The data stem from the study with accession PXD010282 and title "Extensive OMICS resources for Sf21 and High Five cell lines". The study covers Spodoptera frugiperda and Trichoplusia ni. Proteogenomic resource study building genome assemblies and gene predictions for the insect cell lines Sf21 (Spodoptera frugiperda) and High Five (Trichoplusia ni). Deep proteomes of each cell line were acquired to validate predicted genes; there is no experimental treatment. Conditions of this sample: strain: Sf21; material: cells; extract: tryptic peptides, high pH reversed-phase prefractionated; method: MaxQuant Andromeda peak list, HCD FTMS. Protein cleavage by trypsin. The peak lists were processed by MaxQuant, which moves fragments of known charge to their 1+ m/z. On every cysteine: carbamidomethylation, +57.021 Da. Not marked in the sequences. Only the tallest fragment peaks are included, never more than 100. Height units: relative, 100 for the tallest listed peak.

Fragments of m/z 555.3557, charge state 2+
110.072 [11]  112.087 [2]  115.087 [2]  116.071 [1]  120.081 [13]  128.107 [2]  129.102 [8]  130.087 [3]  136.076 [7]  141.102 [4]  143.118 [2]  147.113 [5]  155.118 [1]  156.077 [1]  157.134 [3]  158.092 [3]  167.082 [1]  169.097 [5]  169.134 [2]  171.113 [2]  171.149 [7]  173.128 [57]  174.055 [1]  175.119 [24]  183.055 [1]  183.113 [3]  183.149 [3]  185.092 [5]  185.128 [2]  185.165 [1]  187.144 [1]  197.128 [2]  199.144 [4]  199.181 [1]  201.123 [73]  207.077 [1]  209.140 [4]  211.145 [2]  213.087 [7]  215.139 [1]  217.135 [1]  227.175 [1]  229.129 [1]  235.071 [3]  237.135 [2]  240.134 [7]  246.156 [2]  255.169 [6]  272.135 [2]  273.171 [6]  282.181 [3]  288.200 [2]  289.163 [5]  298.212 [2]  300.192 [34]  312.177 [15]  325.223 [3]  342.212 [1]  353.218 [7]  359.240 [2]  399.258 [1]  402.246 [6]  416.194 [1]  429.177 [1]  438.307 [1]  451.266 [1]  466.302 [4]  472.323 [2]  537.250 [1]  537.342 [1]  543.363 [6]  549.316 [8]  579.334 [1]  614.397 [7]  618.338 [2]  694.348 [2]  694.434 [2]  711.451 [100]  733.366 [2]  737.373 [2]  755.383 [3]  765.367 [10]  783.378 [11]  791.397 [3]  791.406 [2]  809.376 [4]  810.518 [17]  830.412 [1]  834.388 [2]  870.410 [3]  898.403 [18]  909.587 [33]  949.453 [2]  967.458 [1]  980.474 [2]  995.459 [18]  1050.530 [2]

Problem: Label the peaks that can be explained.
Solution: immonium R-NH3 at 112.087; internal-PA-CO at 141.102; internal-AL-CO at 157.134; y1-NH3 at 158.092; internal-PA at 169.097; internal-VP-CO at 169.134; internal-VV-CO at 171.149; a2 at 173.128; y1 at 175.119; b2-H2O at 183.113; internal-AL at 185.128; internal-VP at 197.128; internal-VV at 199.144; internal-LL-CO at 199.181; b2 at 201.123; internal-LL at 227.175; y2-NH3 at 229.129; internal-PAA at 240.134; y2 at 246.156; b3-H2O at 282.181; internal-VVV at 298.212; b3 at 300.192; y3-NH3 at 342.212; internal-PAAL at 353.218; y3 at 359.240; b4 at 399.258; internal-PAALL at 466.302; y4 at 472.323; internal-PAALLA at 537.342; y5 at 543.363; y6 at 614.397; y7 at 711.451; y8 at 810.518; y9 at 909.587

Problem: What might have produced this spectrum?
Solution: TVVVPAALLAR
Est. probability: 99%

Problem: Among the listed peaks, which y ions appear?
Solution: y1, y2, y3, y4, y5, y6, y7, y8 and y9.

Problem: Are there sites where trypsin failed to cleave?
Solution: No site was missed.

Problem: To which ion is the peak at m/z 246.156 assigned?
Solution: The ion observed at m/z 246.156 is y2. It represents the last 2 residues (AR), charge 1+.